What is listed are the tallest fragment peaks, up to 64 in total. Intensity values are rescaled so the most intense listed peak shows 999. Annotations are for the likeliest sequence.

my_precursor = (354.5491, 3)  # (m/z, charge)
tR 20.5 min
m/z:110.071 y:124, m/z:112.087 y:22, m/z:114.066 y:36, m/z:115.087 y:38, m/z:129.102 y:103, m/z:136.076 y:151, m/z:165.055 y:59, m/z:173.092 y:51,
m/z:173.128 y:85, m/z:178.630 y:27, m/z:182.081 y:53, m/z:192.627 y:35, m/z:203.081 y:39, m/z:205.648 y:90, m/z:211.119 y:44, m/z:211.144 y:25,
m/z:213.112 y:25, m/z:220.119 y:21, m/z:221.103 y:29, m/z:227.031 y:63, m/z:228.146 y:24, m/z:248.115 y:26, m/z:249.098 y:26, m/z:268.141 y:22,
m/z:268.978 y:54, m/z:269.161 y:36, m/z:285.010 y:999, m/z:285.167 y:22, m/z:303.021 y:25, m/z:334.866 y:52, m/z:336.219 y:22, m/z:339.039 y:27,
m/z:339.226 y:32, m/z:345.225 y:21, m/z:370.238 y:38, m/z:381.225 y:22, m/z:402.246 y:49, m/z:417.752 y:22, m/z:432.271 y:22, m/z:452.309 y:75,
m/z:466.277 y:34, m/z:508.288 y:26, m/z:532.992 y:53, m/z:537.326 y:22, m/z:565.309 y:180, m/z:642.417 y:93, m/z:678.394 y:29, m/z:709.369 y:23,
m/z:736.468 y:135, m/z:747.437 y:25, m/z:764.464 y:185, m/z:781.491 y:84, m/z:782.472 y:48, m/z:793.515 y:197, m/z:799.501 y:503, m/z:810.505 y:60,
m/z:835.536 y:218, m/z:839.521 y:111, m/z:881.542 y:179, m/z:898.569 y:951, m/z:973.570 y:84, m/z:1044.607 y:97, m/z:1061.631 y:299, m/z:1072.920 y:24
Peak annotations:
| m/z | ion |
|---|---|
| 1061.63 | precursor |
| 764.46 | b7-17 |
| 565.31 | y5 |
| 136.08 | immonium Y |
| 781.49 | b7 |
| 973.57 | y8-17 |
| 182.08 | y1 |
| 211.12 | b2-17 |
| 192.63 | b3^2 |
| 678.39 | y6 |
| 508.29 | y4 |
| 228.15 | b2 |
| 537.33 | b5-17 |
| 417.75 | y7^2 |
| 432.27 | b8-17^2 |
| 112.09 | immonium R-17 |
Proposed sequence: ARRIGARVY, near certain, 99%
Modifications: none; Theoretical neutral mass: 1060.6254 Da; Mass error: +0.1 ppm; Matched intensity: 20%; Protein's organism: Homo sapiens; Measured neutral mass: 1060.625 Da; Order taken from the database: A1-R2, A6-R7

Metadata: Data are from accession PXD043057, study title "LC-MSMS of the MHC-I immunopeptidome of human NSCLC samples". Origin (species): Homo sapiens. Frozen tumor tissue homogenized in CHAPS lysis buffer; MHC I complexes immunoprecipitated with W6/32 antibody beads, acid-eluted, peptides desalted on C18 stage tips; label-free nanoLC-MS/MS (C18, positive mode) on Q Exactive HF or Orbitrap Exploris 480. Experimental condition: material: lung tumor tissue; clinical group: non-small cell lung carcinoma; extract: MHC class I immunoprecipitation (W6/32), eluted peptides. There was no protease digestion in this experiment.